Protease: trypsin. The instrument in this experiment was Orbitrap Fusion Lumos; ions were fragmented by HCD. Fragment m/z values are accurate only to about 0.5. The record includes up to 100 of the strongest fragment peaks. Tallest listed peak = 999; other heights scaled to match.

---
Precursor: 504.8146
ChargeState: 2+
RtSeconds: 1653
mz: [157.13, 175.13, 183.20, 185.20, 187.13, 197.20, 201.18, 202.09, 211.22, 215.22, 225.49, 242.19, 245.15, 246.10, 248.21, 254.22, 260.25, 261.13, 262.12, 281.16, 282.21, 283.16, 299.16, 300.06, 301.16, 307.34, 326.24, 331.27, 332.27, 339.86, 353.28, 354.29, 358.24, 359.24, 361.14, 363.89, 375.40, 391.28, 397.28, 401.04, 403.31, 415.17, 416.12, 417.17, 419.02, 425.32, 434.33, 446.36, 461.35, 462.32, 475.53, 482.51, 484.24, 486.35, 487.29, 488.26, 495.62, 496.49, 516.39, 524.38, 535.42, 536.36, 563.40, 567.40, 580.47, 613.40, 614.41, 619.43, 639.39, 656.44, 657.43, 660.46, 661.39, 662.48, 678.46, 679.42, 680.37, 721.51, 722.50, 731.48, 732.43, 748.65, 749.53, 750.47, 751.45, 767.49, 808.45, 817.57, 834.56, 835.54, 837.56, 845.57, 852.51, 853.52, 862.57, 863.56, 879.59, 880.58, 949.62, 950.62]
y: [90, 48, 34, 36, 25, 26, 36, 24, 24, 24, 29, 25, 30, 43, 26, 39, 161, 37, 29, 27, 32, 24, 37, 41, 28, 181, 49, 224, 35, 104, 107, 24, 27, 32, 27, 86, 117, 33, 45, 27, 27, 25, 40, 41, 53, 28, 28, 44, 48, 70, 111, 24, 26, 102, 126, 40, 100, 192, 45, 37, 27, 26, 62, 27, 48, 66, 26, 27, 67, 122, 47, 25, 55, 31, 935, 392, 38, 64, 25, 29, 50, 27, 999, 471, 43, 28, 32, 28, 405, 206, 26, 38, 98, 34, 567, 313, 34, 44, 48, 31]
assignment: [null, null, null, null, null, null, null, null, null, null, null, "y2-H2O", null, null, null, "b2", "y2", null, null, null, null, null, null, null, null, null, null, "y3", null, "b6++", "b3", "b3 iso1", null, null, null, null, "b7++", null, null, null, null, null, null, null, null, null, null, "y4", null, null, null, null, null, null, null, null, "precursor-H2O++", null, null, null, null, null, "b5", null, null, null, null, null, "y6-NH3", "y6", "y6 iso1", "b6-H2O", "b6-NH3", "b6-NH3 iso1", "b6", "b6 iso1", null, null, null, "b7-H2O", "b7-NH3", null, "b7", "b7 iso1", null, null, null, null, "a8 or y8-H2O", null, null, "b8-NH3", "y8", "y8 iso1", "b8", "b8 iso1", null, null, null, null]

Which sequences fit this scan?
RPVPIDAIK - 99%

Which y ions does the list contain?
y2, y3, y4, y6 and y8.